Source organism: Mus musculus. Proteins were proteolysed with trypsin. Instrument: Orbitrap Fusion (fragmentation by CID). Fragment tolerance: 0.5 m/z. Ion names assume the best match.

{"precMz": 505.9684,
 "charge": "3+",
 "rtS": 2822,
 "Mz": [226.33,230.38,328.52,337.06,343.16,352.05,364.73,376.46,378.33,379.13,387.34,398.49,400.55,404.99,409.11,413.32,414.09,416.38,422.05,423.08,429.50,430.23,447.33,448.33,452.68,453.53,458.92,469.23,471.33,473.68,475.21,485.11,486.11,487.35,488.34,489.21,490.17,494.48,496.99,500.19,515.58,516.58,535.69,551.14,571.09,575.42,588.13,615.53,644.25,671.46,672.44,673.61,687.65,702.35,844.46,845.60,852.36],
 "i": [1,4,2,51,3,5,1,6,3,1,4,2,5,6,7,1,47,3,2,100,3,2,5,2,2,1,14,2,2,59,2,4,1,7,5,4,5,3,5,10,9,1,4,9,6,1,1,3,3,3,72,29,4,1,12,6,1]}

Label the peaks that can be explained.
y2 +AK[TMT6plex]: 447.33
y4 +PQ: 672.44
y4 2+: 337.06
y5 2+ +K[TMT6plex]: 515.58
y6 2+ +A: 551.14
y7 2+ +E: 615.53
y9 2+ +SG: 687.65
y9 3+: 458.92
b6: 487.35
b7 +K[TMT6plex]: 844.46
b7 2+: 423.08
b7-H2O 2+ or b7-NH3 2+: 414.09
parent-H2O 3+: 500.19
y2 isotope: 448.33
y4 isotope: 673.61
b7 isotope: 845.60

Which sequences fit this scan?
1. AASGEAK[TMT6plex]PQAK[TMT6plex] 99%

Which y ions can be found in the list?
y2, y4, y5, y6, y7 and y9.